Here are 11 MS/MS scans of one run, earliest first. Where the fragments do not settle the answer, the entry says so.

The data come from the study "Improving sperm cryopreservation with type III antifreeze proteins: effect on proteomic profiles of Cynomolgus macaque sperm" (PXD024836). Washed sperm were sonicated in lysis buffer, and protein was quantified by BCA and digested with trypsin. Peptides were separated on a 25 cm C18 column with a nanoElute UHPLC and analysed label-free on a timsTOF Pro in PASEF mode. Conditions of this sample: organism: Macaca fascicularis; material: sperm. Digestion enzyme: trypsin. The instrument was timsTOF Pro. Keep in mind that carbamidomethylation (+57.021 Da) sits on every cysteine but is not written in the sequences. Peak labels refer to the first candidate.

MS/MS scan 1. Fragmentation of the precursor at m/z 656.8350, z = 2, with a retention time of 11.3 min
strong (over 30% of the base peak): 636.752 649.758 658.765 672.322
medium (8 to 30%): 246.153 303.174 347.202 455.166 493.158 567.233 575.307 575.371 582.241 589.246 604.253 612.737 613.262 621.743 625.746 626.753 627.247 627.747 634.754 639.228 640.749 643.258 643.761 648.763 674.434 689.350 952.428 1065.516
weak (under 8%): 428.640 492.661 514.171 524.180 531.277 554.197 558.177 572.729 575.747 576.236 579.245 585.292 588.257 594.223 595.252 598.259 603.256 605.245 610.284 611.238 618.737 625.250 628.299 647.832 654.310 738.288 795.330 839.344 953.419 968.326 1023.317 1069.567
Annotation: none
Peptide call: not identified

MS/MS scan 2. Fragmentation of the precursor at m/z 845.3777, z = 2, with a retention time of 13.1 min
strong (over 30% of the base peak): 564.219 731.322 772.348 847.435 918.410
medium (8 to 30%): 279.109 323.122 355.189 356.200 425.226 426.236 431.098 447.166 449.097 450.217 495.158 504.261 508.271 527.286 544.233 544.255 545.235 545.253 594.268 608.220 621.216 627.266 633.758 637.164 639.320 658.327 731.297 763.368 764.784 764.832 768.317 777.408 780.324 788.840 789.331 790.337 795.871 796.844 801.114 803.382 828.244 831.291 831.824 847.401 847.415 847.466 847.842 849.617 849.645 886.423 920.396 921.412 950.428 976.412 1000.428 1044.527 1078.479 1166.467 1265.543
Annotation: 564.219: y4, 918.410: y7, 1265.543: y10, 731.322: y12++, 788.840: y13++, 772.348: b7, 780.324: y13-NH3++, 508.271: b5-H2O, 639.320: b6-H2O
Peptide call: IDPVTMDPEKPCCK
Chance of being right: 0.85
Formula: C70H116N18O24S3 | Theoretical neutral mass: 1688.7572 Da | Residues whose order the peaks leave open: P3-V4, T5-D7, P8-K10, P11-K14

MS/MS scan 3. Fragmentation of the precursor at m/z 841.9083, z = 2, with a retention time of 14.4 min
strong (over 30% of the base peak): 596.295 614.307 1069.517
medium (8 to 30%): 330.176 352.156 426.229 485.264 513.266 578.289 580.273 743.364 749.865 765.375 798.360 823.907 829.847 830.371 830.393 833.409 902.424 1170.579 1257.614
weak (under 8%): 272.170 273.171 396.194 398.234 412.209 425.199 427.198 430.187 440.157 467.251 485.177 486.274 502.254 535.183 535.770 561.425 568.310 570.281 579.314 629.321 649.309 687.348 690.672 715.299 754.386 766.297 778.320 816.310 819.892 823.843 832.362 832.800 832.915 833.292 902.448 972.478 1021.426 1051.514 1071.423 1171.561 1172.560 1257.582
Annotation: 272.170: y2, 743.364: y7, 830.393: y8, 972.478: y10, 1069.517: y11, 1170.579: y12, 1257.614: y13, 749.865: y15++, 426.229: b4, 513.266: b5, 614.307: b6, 1051.514: y11-H2O, 596.295: b6-H2O, 765.375: b8-NH3, 832.915: precursor-H2O++, 833.409: precursor-NH3++
Peptide call: PSQLSTPAASPSASEPR
Chance of being right: 0.99
Formula: C70H115N21O27 | Theoretical neutral mass: 1681.8271 Da | Residues whose order the peaks leave open: P1-S2, Q3-L4, P11-E15, P16-R17

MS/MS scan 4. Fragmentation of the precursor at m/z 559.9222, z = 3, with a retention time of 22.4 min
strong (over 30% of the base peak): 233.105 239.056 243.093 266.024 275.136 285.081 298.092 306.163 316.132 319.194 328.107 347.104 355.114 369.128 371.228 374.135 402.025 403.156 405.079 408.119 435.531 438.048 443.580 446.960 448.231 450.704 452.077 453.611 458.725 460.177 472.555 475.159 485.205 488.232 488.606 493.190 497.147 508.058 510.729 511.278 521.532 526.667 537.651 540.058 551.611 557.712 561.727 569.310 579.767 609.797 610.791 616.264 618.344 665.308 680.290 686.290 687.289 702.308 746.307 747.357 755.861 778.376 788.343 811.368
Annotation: none
Peptide call: no confident match

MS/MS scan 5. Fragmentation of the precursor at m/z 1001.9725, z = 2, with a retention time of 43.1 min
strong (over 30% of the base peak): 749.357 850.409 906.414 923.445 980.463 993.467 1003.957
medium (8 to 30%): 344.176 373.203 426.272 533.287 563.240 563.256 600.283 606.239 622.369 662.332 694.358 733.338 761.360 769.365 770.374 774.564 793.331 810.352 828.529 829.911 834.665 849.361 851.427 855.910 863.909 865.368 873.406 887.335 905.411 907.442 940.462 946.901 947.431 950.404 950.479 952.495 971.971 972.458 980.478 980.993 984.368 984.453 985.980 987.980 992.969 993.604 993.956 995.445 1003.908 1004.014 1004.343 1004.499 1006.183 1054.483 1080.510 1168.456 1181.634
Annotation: 533.287: y5, 662.332: y6, 749.357: y7, 850.409: y8, 1080.510: y10, 810.352: b7, 923.445: b8, 1054.483: b9, 863.909: y16-H2O++, 907.442: y17-H2O++, 563.240: b5-NH3, 793.331: b7-NH3, 905.411: b8-H2O, 906.414: b8-NH3, 992.969: precursor-H2O++, 993.467: precursor-NH3++, 344.176: ETL internal
Peptide call: K(+43.01)STGYETLMVTSEDGITK
Chance of being right: 0.40

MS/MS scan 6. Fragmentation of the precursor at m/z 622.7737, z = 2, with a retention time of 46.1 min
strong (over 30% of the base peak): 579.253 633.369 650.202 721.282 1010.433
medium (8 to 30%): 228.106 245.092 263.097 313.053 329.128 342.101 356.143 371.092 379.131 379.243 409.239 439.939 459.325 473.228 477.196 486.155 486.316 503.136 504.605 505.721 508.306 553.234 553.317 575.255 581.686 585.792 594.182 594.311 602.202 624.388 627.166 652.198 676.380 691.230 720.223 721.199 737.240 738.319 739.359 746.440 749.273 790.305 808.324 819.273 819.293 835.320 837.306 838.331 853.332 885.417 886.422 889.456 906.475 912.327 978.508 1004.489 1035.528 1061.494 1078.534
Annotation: none
Peptide call: unidentified

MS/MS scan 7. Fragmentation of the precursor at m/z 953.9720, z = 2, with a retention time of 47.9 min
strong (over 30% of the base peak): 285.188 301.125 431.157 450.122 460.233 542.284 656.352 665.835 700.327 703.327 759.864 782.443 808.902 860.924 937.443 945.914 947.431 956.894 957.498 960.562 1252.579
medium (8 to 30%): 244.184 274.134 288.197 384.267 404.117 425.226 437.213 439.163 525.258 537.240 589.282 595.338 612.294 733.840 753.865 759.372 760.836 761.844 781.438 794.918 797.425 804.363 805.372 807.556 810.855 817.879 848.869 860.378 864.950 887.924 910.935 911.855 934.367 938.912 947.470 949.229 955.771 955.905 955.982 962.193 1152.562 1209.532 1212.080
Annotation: none
Peptide call: unassigned

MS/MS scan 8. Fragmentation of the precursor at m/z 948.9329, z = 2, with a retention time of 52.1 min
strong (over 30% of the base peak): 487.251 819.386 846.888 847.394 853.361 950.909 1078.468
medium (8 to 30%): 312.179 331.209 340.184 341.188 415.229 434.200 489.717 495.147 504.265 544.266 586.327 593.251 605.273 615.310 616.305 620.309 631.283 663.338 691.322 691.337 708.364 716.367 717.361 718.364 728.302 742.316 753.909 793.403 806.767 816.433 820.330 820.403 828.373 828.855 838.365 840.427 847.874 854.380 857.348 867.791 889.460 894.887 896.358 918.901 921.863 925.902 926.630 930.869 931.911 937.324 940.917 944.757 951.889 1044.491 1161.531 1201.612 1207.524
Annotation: 593.251: y5, 853.361: y7, 1078.468: y9, 846.888: y14++, 415.229: b4, 544.266: b5, 691.337: b6, 663.338: a6, 340.184: PLE internal, 487.251: FPLE internal, 615.310: PLEFQ internal, 847.394: y14++ M+1
Peptide call: GFPLEFQPQPYSDESR
Chance of being right: 0.90
Formula: C86H121N21O28 | Theoretical neutral mass: 1895.8690 Da | Residues whose order the peaks leave open: G1-F2, P3-L4, P8-Q9, P10-Y11, S12-R16

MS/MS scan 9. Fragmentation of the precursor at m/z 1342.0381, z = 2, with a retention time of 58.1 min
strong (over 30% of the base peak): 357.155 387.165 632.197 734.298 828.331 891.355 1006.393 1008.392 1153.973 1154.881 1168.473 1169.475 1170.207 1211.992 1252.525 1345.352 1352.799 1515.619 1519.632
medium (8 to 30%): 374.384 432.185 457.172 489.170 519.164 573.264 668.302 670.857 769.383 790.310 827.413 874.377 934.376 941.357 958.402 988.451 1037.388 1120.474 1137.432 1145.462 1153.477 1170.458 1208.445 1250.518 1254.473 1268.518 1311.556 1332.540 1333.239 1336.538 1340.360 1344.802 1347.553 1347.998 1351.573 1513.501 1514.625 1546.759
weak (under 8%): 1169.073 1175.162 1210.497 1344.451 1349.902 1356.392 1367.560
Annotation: 668.302: y5, 828.331: y6, 1168.473: y9, 1153.477: y19++, 1210.497: y20++, 573.264: b5, 790.310: b7, 891.355: b8, 1006.393: b9, 1137.432: b10, 1250.518: b11, 1351.573: b12, 1514.625: b13, 457.172: b4-NH3, 1332.540: precursor-H2O++, 357.155: PVC internal, 1153.973: y19++ M+1, 1169.475: y9 M+1, 1515.619: b13 M+1
Peptide call: DFNPVCGTDMITYPNECTLCM(+15.99)K via the M+1 peak
Chance of being right: 0.55
Alternatives: DFNPVCGTDMITYPN(+0.98)ECTLCM(+15.99)K [0.30]
The extra dalton could be deamidation or an isotope peak.

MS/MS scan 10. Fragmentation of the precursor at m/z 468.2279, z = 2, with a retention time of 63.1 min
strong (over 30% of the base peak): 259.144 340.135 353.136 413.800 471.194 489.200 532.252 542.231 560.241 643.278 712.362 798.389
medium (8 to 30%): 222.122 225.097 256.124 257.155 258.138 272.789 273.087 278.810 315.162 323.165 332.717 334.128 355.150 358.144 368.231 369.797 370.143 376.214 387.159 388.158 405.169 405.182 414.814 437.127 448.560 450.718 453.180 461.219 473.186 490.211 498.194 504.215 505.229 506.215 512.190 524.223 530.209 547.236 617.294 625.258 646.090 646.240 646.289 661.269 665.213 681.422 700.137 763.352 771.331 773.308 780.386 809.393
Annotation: 376.214: y3, 798.389: y7, 225.097: b2, 388.158: b3, 489.200: b4, 560.241: b5, 258.138: y2-NH3, 780.386: y7-H2O, 370.143: b3-H2O, 471.194: b4-H2O, 542.231: b5-H2O, 643.278: b6-H2O, 771.331: b7-H2O
Peptide call: HSYTATQK
Chance of being right: 0.90
Formula: C40H62N12O14 | Theoretical neutral mass: 934.4508 Da | Residues whose order the peaks leave open: T6-K8

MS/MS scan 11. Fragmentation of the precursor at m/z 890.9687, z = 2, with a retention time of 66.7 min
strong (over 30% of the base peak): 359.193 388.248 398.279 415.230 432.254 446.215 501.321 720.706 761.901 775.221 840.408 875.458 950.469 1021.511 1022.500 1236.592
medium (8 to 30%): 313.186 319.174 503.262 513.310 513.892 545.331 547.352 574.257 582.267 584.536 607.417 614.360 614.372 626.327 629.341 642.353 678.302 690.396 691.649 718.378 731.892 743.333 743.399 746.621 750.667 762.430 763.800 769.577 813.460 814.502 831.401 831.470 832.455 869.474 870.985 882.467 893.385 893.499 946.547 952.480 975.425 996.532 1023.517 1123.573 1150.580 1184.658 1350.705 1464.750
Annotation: 359.193: y3, 446.215: y4, 950.469: y8, 1021.511: y9, 1236.592: y11, 731.892: y13++, 319.174: b2, 432.254: b3, 545.331: b4, 831.470: b7, 1123.573: b9, 415.230: b3-NH3, 614.360: b5-H2O, 743.399: b6-NH3, 813.460: b7-H2O, 882.467: precursor-NH3++
Peptide call: FK(+43.01)LISQAYEVLSDPK
Chance of being right: 0.90
Formula: C82H129N19O25 | Theoretical neutral mass: 1779.9407 Da | Residues whose order the peaks leave open: F1-K2, S5-Q6, Y8-E9, V10-L11, D13-K15